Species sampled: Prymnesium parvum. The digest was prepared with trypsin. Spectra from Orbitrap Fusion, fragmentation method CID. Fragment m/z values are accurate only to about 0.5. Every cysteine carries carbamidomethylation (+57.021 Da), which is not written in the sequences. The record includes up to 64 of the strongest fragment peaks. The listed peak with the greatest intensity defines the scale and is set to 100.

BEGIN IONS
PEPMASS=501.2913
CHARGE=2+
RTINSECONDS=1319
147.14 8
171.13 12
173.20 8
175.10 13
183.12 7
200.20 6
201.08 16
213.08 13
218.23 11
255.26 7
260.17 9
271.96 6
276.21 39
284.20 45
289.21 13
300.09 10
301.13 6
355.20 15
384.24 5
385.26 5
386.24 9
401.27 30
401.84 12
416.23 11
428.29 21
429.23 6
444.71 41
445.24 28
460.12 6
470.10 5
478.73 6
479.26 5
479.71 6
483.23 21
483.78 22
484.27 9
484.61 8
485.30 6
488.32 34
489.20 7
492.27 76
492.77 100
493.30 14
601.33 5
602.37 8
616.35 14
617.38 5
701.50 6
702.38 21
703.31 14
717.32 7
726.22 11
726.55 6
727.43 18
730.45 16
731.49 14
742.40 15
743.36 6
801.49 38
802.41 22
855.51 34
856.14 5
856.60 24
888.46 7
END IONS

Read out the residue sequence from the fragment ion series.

Precursor m/z 501.2913, charge 2+, neutral mass 1000.568 Da.

y ladder from the C-terminus, baseline water + proton = 19.018:
y1 147.14: +128.12 = K/Q
y2 260.17: +113.03 = L/I
y4 488.32: +228.15 = a gap consistent with D + L/I, or E + V, or M + P, or N + N
y5 616.35: +128.03 = K/Q
y6 730.45: +114.10 = N
y7 801.49: +71.04 = A
y8 888.46: +86.97 = S
From the last y ion to the whole peptide (MH+): 113.12 = L/I

Starting from a proton (1.007), the b series reads from the N-terminus:
b2 201.08: +200.07 = a gap consistent with A + E, or L/I + S, or T + V
b4 386.24: +185.16 = a gap consistent with A + N, or G + K/Q
b? 742.40: +356.16 = unidentified residues
b? 855.51: +113.11 = L/I
The gap from the last b ion to the whole peptide (MH+, less water) is 128.05, which corresponds to K/Q

Reading, N- to C-terminus: LSAN(K/Q)[228.15 Da]L(K/Q) (unresolved stretches are given as masses). Read L as L or I.

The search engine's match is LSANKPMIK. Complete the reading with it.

- PM: calculated 228.093, observed 228.15
Whole peptide: calculated 1000.574 Da, measured 1000.568.

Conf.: 99%
What each peak is:
147.14  y1 +K
260.17  y2 +I
488.32  y4 +PM
616.35  y5 +K
730.45  y6 +N
801.49  y7 +A
401.27  y7²⁺
888.46  y8 +S
444.71  y8²⁺
201.08  b2 +LS
386.24  b4 +AN
742.40  b7 +KPM
855.51  b8 +I
428.29  b8²⁺
183.12  b2-H2O
173.20  a2
492.77  parent-H2O²⁺
489.20  y4+i
617.38  y5+i
743.36  b7+i
802.41  y7+i